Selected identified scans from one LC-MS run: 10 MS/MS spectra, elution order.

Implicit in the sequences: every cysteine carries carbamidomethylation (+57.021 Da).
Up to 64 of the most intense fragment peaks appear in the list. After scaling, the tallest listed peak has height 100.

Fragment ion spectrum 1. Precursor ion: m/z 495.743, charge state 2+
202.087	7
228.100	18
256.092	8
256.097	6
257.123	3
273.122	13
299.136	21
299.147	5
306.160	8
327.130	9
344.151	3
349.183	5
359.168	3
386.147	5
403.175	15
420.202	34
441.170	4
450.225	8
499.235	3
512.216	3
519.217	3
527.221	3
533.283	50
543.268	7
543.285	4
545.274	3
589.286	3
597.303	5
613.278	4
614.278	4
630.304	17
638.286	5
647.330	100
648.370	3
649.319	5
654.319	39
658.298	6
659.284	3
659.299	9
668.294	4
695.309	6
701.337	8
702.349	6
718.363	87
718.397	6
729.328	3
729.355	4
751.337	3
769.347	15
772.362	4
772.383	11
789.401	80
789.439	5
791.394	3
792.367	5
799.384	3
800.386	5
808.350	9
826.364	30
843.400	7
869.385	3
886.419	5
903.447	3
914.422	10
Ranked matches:
  SNAANLNMR | 99%
PTMs: none | Backbone bonds with an ion: 7 of 8
Fragment ions:
202.087	7	?
228.100	18	?
256.092	8	b3-NH3
256.097	6	?
257.123	3	int(NAA)
273.122	13	b3
299.136	21	?
299.147	5	?
306.160	8	y2
327.130	9	b4-NH3
344.151	3	b4
349.183	5	?
359.168	3	?
386.147	5	?
403.175	15	y3-NH3
420.202	34	y3
441.170	4	b5-NH3
450.225	8	?
499.235	3	?
512.216	3	?
519.217	3	?
527.221	3	?
533.283	50	y4
543.268	7	?
543.285	4	?
545.274	3	?
589.286	3	?
597.303	5	?
613.278	4	?
614.278	4	?
630.304	17	y5-NH3
638.286	5	?
647.330	100	y5
648.370	3	?
649.319	5	?
654.319	39	?
658.298	6	?
659.284	3	?
659.299	9	?
668.294	4	b7-NH3
695.309	6	?
701.337	8	y6-NH3
702.349	6	?
718.363	87	y6
718.397	6	?
729.328	3	?
729.355	4	?
751.337	3	?
769.347	15	?
772.362	4	?
772.383	11	y7-NH3
789.401	80	y7
789.439	5	?
791.394	3	?
792.367	5	?
799.384	3	?
800.386	5	?
808.350	9	?
826.364	30	?
843.400	7	?
869.385	3	?
886.419	5	y8-NH3
903.447	3	y8
914.422	10	?

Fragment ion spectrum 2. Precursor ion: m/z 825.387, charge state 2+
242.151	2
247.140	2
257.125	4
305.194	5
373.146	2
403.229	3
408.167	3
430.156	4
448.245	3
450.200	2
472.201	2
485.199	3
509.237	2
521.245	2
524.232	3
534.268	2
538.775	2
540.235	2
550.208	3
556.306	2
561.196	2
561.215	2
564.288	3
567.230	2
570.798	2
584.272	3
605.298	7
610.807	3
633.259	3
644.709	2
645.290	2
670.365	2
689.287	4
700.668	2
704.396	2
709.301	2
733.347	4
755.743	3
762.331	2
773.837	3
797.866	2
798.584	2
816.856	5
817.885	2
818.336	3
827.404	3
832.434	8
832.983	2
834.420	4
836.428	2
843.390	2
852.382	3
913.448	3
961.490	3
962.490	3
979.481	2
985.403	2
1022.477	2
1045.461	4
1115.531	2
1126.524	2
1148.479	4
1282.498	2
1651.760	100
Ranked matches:
  GQEDMKEQVAMVER | 99%
PTMs: none | Backbone bonds with an ion: 7 of 13
Fragment ions:
242.151	2	?
247.140	2	?
257.125	4	?
305.194	5	?
373.146	2	?
403.229	3	y3
408.167	3	?
430.156	4	b4
448.245	3	?
450.200	2	?
472.201	2	?
485.199	3	?
509.237	2	?
521.245	2	?
524.232	3	?
534.268	2	y4
538.775	2	?
540.235	2	?
550.208	3	?
556.306	2	?
561.196	2	b5
561.215	2	?
564.288	3	?
567.230	2	?
570.798	2	?
584.272	3	?
605.298	7	?
610.807	3	y10^2+
633.259	3	?
644.709	2	?
645.290	2	?
670.365	2	?
689.287	4	b6
700.668	2	?
704.396	2	?
709.301	2	?
733.347	4	?
755.743	3	?
762.331	2	?
773.837	3	?
797.866	2	?
798.584	2	?
816.856	5	?
817.885	2	?
818.336	3	b7
827.404	3	?
832.434	8	y7
832.983	2	?
834.420	4	?
836.428	2	?
843.390	2	?
852.382	3	?
913.448	3	?
961.490	3	?
962.490	3	?
979.481	2	?
985.403	2	?
1022.477	2	?
1045.461	4	b9
1115.531	2	?
1126.524	2	?
1148.479	4	?
1282.498	2	?
1651.760	100	?

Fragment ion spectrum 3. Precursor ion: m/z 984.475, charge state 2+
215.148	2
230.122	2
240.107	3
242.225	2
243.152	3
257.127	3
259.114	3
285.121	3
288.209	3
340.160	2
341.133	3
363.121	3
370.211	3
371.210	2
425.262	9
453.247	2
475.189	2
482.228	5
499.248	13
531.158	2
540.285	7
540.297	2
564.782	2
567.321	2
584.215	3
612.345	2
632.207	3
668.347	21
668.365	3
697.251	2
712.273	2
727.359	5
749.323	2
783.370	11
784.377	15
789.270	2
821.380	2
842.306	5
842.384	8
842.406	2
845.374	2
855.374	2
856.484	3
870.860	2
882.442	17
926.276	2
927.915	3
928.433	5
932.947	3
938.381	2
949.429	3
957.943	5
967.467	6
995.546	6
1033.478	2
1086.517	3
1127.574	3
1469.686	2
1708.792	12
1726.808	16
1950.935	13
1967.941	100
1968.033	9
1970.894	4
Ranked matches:
  LQQELDDMLVDQDHLR | 99%
PTMs: none | Backbone bonds with an ion: 12 of 15
Fragment ions:
215.148	2	?
230.122	2	?
240.107	3	?
242.225	2	?
243.152	3	?
257.127	3	?
259.114	3	?
285.121	3	?
288.209	3	?
340.160	2	?
341.133	3	?
363.121	3	?
370.211	3	b3
371.210	2	?
425.262	9	y3
453.247	2	?
475.189	2	?
482.228	5	b4-NH3
499.248	13	b4
531.158	2	?
540.285	7	y4
540.297	2	?
564.782	2	?
567.321	2	?
584.215	3	?
612.345	2	b5
632.207	3	?
668.347	21	y5
668.365	3	?
697.251	2	?
712.273	2	?
727.359	5	b6
749.323	2	?
783.370	11	y6
784.377	15	?
789.270	2	?
821.380	2	?
842.306	5	?
842.384	8	b7
842.406	2	?
845.374	2	?
855.374	2	?
856.484	3	?
870.860	2	?
882.442	17	y7
926.276	2	?
927.915	3	?
928.433	5	?
932.947	3	?
938.381	2	?
949.429	3	?
957.943	5	?
967.467	6	?
995.546	6	y8
1033.478	2	?
1086.517	3	b9
1127.574	3	?
1469.686	2	y12
1708.792	12	y14-H2O
1726.808	16	y14
1950.935	13	?
1967.941	100	parent
1968.033	9	?
1970.894	4	?

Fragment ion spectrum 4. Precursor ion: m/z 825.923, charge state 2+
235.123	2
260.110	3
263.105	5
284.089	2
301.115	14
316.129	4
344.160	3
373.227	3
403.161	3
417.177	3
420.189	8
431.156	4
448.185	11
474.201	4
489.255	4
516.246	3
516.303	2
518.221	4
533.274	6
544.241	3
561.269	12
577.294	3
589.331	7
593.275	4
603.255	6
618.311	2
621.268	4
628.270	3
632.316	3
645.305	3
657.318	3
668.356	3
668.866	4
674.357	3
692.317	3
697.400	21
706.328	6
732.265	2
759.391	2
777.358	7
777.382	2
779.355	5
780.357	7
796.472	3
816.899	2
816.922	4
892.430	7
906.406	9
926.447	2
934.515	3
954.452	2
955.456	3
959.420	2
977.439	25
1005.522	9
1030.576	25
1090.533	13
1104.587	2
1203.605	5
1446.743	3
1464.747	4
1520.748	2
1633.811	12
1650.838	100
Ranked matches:
  WEGTFPHVPNITPR | 90%
PTMs: none | Backbone bonds with an ion: 6 of 13
Fragment ions:
235.123	2	?
260.110	3	?
263.105	5	?
284.089	2	?
301.115	14	?
316.129	4	b2
344.160	3	?
373.227	3	?
403.161	3	?
417.177	3	?
420.189	8	?
431.156	4	?
448.185	11	?
474.201	4	b4
489.255	4	?
516.246	3	?
516.303	2	?
518.221	4	?
533.274	6	?
544.241	3	?
561.269	12	?
577.294	3	?
589.331	7	y10^2+
593.275	4	a5
603.255	6	b5-H2O
618.311	2	?
621.268	4	b5
628.270	3	?
632.316	3	?
645.305	3	?
657.318	3	?
668.356	3	y12^2+
668.866	4	?
674.357	3	?
692.317	3	?
697.400	21	y6
706.328	6	?
732.265	2	?
759.391	2	?
777.358	7	?
777.382	2	?
779.355	5	?
780.357	7	?
796.472	3	y7
816.899	2	?
816.922	4	parent-H2O^2+
892.430	7	?
906.406	9	?
926.447	2	a8
934.515	3	?
954.452	2	b8
955.456	3	?
959.420	2	?
977.439	25	?
1005.522	9	?
1030.576	25	y9
1090.533	13	?
1104.587	2	?
1203.605	5	?
1446.743	3	y13-H2O
1464.747	4	y13
1520.748	2	?
1633.811	12	?
1650.838	100	parent
Likely interfering peptide: AMGASQVIISDLSSDR [z=2] - y5 577.294, b7 645.305, y6 692.317, y7 779.355, y9 1005.522, y10 1104.587

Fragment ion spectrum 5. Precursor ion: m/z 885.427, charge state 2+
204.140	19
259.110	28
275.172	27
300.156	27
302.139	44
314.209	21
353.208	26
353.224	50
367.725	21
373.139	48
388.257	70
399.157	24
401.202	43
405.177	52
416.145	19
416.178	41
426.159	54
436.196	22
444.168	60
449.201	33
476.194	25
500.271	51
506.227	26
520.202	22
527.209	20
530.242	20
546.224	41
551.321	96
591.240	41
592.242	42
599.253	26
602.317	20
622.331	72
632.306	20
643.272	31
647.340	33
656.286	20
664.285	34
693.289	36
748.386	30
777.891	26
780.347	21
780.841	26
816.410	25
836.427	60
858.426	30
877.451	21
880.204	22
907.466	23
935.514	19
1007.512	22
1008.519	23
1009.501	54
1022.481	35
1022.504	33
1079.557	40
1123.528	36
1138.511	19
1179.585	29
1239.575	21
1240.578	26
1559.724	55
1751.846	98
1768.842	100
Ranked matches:
  VVTAEFTDADVSGFVGR | 90%
PTMs: none | Backbone bonds with an ion: 6 of 16
Fragment ions:
204.140	19	?
259.110	28	?
275.172	27	?
300.156	27	?
302.139	44	?
314.209	21	?
353.208	26	?
353.224	50	?
367.725	21	?
373.139	48	?
388.257	70	?
399.157	24	?
401.202	43	?
405.177	52	?
416.145	19	?
416.178	41	?
426.159	54	?
436.196	22	?
444.168	60	?
449.201	33	?
476.194	25	?
500.271	51	b5
506.227	26	?
520.202	22	?
527.209	20	?
530.242	20	?
546.224	41	?
551.321	96	?
591.240	41	?
592.242	42	?
599.253	26	?
602.317	20	?
622.331	72	y6
632.306	20	?
643.272	31	?
647.340	33	b6
656.286	20	?
664.285	34	?
693.289	36	?
748.386	30	b7
777.891	26	?
780.347	21	?
780.841	26	?
816.410	25	?
836.427	60	y8
858.426	30	?
877.451	21	?
880.204	22	?
907.466	23	y9
935.514	19	?
1007.512	22	?
1008.519	23	?
1009.501	54	?
1022.481	35	y10
1022.504	33	?
1079.557	40	?
1123.528	36	y11
1138.511	19	?
1179.585	29	?
1239.575	21	?
1240.578	26	?
1559.724	55	?
1751.846	98	?
1768.842	100	?

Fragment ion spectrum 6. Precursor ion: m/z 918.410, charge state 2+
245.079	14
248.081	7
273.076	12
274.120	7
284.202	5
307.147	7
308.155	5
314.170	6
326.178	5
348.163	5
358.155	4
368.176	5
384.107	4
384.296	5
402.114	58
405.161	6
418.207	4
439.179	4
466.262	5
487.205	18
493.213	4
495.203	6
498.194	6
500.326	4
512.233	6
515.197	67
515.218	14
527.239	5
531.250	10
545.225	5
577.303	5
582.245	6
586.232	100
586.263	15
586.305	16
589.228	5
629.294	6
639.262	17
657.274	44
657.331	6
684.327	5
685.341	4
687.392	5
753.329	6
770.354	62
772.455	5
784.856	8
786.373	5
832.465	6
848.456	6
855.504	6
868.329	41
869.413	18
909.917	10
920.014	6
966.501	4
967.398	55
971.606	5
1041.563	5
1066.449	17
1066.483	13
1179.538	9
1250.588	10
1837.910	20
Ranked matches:
  [+42.0106]-DDEIAALVVDNGSGMCK | 99%
PTMs: acetylation on the N-terminus | Backbone bonds with an ion: 12 of 16
Fragment ions:
245.079	14	a2
248.081	7	?
273.076	12	b2
274.120	7	?
284.202	5	?
307.147	7	y2
308.155	5	?
314.170	6	int(EIA)
326.178	5	?
348.163	5	?
358.155	4	?
368.176	5	?
384.107	4	b3-H2O
384.296	5	?
402.114	58	b3
405.161	6	?
418.207	4	?
439.179	4	?
466.262	5	?
487.205	18	a4
493.213	4	?
495.203	6	y4
498.194	6	?
500.326	4	?
512.233	6	?
515.197	67	b4
515.218	14	?
527.239	5	?
531.250	10	?
545.225	5	?
577.303	5	?
582.245	6	y5
586.232	100	b5
586.263	15	?
586.305	16	?
589.228	5	?
629.294	6	?
639.262	17	y6
657.274	44	b6
657.331	6	?
684.327	5	?
685.341	4	?
687.392	5	?
753.329	6	?
770.354	62	b7
772.455	5	?
784.856	8	?
786.373	5	?
832.465	6	?
848.456	6	?
855.504	6	?
868.329	41	y8
869.413	18	b8
909.917	10	?
920.014	6	?
966.501	4	?
967.398	55	y9
971.606	5	?
1041.563	5	?
1066.449	17	y10
1066.483	13	?
1179.538	9	y11
1250.588	10	y12
1837.910	20	?

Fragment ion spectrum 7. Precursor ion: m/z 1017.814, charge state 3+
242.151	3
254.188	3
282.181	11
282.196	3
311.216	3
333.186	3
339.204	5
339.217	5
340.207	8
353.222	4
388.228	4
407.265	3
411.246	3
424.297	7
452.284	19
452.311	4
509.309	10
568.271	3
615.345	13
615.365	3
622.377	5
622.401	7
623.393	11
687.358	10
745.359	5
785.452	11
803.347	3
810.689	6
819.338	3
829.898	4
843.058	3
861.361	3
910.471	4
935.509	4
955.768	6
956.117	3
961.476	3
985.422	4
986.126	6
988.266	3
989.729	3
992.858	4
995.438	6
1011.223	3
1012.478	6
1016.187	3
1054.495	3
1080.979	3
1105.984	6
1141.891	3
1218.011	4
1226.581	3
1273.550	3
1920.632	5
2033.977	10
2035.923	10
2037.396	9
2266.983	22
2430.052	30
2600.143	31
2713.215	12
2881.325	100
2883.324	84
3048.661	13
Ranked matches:
  VAPALGLYGSNMMEQTEVDHWLEFSAR | 90%
PTMs: none | Backbone bonds with an ion: 8 of 26
Fragment ions:
242.151	3	int(ALG)
254.188	3	?
282.181	11	int(PAL)
282.196	3	?
311.216	3	?
333.186	3	y3
339.204	5	b4
339.217	5	?
340.207	8	?
353.222	4	?
388.228	4	?
407.265	3	?
411.246	3	?
424.297	7	?
452.284	19	b5
452.311	4	?
509.309	10	b6
568.271	3	?
615.345	13	int(PALGLY)
615.365	3	?
622.377	5	?
622.401	7	b7
623.393	11	?
687.358	10	?
745.359	5	y12^2+
785.452	11	b8
803.347	3	?
810.689	6	?
819.338	3	?
829.898	4	?
843.058	3	?
861.361	3	?
910.471	4	?
935.509	4	?
955.768	6	?
956.117	3	?
961.476	3	?
985.422	4	?
986.126	6	?
988.266	3	?
989.729	3	?
992.858	4	?
995.438	6	?
1011.223	3	?
1012.478	6	?
1016.187	3	?
1054.495	3	?
1080.979	3	?
1105.984	6	?
1141.891	3	?
1218.011	4	?
1226.581	3	?
1273.550	3	?
1920.632	5	?
2033.977	10	?
2035.923	10	?
2037.396	9	?
2266.983	22	y19
2430.052	30	y20
2600.143	31	y22
2713.215	12	y23
2881.325	100	y25
2883.324	84	?
3048.661	13	?

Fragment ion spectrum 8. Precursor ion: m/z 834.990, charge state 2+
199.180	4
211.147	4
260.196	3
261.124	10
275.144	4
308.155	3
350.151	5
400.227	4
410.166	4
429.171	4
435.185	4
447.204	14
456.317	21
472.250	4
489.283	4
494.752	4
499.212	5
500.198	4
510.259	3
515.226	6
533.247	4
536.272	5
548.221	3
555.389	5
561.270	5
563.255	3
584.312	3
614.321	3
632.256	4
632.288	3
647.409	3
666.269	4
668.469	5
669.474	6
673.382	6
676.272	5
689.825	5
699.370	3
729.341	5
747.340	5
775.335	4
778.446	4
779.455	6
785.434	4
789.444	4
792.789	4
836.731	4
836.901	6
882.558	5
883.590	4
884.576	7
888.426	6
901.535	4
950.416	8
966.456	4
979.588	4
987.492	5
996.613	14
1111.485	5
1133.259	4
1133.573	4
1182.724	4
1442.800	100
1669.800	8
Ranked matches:
  LLPYWNDVIVPVIK | 99%
PTMs: none | Backbone bonds with an ion: 8 of 13
Fragment ions:
199.180	4	a2
211.147	4	?
260.196	3	y2
261.124	10	int(PY)
275.144	4	?
308.155	3	?
350.151	5	int(YW)
400.227	4	?
410.166	4	?
429.171	4	?
435.185	4	?
447.204	14	int(PYW)
456.317	21	y4
472.250	4	?
489.283	4	?
494.752	4	?
499.212	5	?
500.198	4	?
510.259	3	?
515.226	6	int(WNDV)
533.247	4	?
536.272	5	?
548.221	3	?
555.389	5	y5
561.270	5	?
563.255	3	?
584.312	3	?
614.321	3	?
632.256	4	?
632.288	3	?
647.409	3	?
666.269	4	?
668.469	5	y6
669.474	6	?
673.382	6	?
676.272	5	int(PYWND)
689.825	5	?
699.370	3	?
729.341	5	?
747.340	5	?
775.335	4	int(PYWNDV)
778.446	4	y13^2+
779.455	6	?
785.434	4	?
789.444	4	?
792.789	4	?
836.731	4	?
836.901	6	?
882.558	5	y8
883.590	4	?
884.576	7	?
888.426	6	?
901.535	4	?
950.416	8	?
966.456	4	?
979.588	4	y9-NH3
987.492	5	?
996.613	14	y9
1111.485	5	?
1133.259	4	?
1133.573	4	?
1182.724	4	?
1442.800	100	y12
1669.800	8	?

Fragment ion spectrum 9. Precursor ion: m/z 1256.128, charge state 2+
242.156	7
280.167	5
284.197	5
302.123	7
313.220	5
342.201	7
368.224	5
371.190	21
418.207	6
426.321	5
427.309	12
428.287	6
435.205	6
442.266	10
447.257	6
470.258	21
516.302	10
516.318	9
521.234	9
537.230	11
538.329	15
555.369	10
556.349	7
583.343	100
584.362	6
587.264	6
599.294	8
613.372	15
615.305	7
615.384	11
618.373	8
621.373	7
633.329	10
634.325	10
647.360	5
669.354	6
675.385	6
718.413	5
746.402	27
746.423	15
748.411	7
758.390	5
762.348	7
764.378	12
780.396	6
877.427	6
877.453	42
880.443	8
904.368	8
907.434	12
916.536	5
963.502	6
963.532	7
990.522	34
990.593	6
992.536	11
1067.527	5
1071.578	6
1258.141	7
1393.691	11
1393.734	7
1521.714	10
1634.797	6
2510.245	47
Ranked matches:
  AGLEVIYMIEPIDEYCVQQLK | 90%
PTMs: only the fixed ones | Backbone bonds with an ion: 9 of 20
Fragment ions:
242.156	7	?
280.167	5	?
284.197	5	?
302.123	7	?
313.220	5	?
342.201	7	int(LEV)
368.224	5	?
371.190	21	b4
418.207	6	?
426.321	5	?
427.309	12	?
428.287	6	?
435.205	6	?
442.266	10	a5
447.257	6	?
470.258	21	b5
516.302	10	?
516.318	9	y4
521.234	9	?
537.230	11	?
538.329	15	?
555.369	10	?
556.349	7	?
583.343	100	b6
584.362	6	?
587.264	6	?
599.294	8	?
613.372	15	?
615.305	7	?
615.384	11	y5
618.373	8	?
621.373	7	?
633.329	10	?
634.325	10	?
647.360	5	?
669.354	6	?
675.385	6	?
718.413	5	a7
746.402	27	b7
746.423	15	?
748.411	7	?
758.390	5	y6-NH3
762.348	7	?
764.378	12	?
780.396	6	?
877.427	6	?
877.453	42	b8
880.443	8	?
904.368	8	?
907.434	12	?
916.536	5	?
963.502	6	?
963.532	7	?
990.522	34	b9
990.593	6	?
992.536	11	?
1067.527	5	y8
1071.578	6	?
1258.141	7	?
1393.691	11	?
1393.734	7	?
1521.714	10	y12
1634.797	6	y13
2510.245	47	?

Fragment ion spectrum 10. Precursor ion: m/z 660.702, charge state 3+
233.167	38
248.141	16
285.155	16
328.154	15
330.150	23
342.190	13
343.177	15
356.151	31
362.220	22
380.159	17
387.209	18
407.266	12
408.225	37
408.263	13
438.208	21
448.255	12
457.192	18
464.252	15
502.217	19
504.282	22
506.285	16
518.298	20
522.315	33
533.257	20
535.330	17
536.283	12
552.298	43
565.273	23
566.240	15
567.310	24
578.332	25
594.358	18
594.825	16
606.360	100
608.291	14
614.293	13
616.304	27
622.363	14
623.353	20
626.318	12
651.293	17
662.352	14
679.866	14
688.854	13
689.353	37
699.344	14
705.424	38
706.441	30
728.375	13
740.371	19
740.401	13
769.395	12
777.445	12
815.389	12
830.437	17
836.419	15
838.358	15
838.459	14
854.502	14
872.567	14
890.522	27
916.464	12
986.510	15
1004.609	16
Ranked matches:
  FIFITPEELNAVAQFIK | 90%
PTMs: none | Backbone bonds with an ion: 7 of 16
Fragment ions:
233.167	38	a2
248.141	16	?
285.155	16	int(NAV)
328.154	15	?
330.150	23	?
342.190	13	?
343.177	15	?
356.151	31	?
362.220	22	?
380.159	17	?
387.209	18	?
407.266	12	y3
408.225	37	b3
408.263	13	?
438.208	21	?
448.255	12	?
457.192	18	int(TPEE)
464.252	15	?
502.217	19	?
504.282	22	?
506.285	16	?
518.298	20	y4-NH3
522.315	33	?
533.257	20	?
535.330	17	y4
536.283	12	?
552.298	43	?
565.273	23	?
566.240	15	?
567.310	24	?
578.332	25	?
594.358	18	?
594.825	16	?
606.360	100	y5
608.291	14	?
614.293	13	?
616.304	27	?
622.363	14	b5
623.353	20	?
626.318	12	?
651.293	17	?
662.352	14	?
679.866	14	y12^2+
688.854	13	?
689.353	37	?
699.344	14	?
705.424	38	y6
706.441	30	?
728.375	13	?
740.371	19	?
740.401	13	?
769.395	12	?
777.445	12	?
815.389	12	?
830.437	17	b7-H2O
836.419	15	?
838.358	15	?
838.459	14	?
854.502	14	?
872.567	14	?
890.522	27	y8
916.464	12	?
986.510	15	?
1004.609	16	?

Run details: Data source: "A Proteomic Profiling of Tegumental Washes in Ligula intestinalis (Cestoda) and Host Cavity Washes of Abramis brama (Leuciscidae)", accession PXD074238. Experimental condition: extract: PBS wash with protease inhibitors. The peptides come from proteins digested with trypsin. Instrument = timsTOF Pro.